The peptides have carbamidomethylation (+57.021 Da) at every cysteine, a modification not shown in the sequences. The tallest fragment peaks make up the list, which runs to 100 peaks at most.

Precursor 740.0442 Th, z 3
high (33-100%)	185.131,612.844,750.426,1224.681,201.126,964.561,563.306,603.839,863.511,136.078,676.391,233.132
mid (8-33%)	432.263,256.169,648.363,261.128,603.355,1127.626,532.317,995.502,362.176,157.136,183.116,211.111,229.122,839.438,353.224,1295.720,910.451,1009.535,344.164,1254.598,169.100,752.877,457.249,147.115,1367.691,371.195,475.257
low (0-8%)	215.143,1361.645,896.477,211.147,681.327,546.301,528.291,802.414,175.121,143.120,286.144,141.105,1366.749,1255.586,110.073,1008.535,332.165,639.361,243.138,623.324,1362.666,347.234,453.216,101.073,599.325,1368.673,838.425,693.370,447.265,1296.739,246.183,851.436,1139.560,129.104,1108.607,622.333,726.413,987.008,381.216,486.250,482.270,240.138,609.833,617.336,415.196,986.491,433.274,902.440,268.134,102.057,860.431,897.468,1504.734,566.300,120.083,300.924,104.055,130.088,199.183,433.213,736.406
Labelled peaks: [(102.057, "a1"), (104.055, "Imm-M"), (110.073, "Imm-H"), (136.078, "Imm-Y"), (175.121, "y1"), (201.126, "a2"), (211.111, "b2-H2O"), (229.122, "b2"), (268.134, "b3-H2O"), (286.144, "b3"), (381.216, "b4-H2O"), (432.263, "y4"), (453.216, "int TDVH"), (482.270, "b5-H2O"), (563.306, "y5"), (676.391, "y6"), (681.327, "b13-H2O^2+"), (752.877, "y13^2+"), (802.414, "y14^2+"), (851.436, "b8"), (896.477, "y8"), (910.451, "y16^2+"), (986.491, "y18-H2O^2+"), (995.502, "y18^2+"), (1139.560, "y10"), (1254.598, "y11"), (1361.645, "b13-H2O"), (1367.691, "y12"), (1504.734, "y13")]
Proposed sequence: EVGLTDVHLDENGYLMGTVR
Assignment confidence: 99%
Molecular formula: C95H152N26O33S; Monoisotopic mass: 2217.0736 Da; Precursor mass error: +16.8 ppm; Intensity explained: 27%; Bonds covered: 13 of 19; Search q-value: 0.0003; Protein's organism: Brochothrix thermosphacta; Residues the ladder does not order: E1-V2, T5-D6, E11-N12, G13-Y14, G17-V19
Probably mixed in: IAAPYTIFAGQTVK (2+), giving y1 147.115, b2 185.131, y2 246.183, b3 256.169, y3 347.234, b4 353.224, y5 532.317, y6 603.355, b6 617.336, y7 750.426, y8 863.511, y9 964.561, y10 1127.626, y11 1224.681, y12 1295.720, y13 1366.749

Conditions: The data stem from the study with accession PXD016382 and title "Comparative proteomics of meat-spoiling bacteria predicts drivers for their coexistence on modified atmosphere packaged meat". The protease used was trypsin. The instrument was Q Exactive HF-X, and the fragmentation method was HCD.